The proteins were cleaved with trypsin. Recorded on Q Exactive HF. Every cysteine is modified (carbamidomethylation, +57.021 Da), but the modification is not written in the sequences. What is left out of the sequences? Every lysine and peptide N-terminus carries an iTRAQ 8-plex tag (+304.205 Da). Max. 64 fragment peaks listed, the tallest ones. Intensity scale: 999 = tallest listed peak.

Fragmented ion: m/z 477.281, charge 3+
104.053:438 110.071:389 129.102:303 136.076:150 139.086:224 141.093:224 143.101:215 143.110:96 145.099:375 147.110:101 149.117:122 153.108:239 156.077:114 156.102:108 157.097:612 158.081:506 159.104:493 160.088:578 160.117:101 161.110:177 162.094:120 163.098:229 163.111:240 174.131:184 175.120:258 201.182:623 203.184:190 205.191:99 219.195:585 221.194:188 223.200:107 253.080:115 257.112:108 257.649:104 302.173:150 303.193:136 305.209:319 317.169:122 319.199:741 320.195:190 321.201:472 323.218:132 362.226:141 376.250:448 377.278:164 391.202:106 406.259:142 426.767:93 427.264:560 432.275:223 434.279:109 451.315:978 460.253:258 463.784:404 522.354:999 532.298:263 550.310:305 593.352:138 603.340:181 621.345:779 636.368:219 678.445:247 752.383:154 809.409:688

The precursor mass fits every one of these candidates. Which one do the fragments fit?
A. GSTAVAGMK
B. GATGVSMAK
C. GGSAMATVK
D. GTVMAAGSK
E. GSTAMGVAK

Pick E, GSTAMGVAK. Matched b and y ions stand at 4 for A, 2 for B, 2 for C, 1 for D and 7 for E.

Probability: 99%
Explained peaks:
- y1 +K, 451.315
- y2 +A, 522.354
- y4 +GV, 678.445
- b1 +G, 362.226
- b3 +ST, 550.310
- b4 +A, 621.345
- b5 +M, 752.383
- b6 +G, 809.409
- b3-H2O, 532.298
- b4-H2O, 603.340
- a4, 593.352
- immonium M, 104.053
- tag ion, 305.209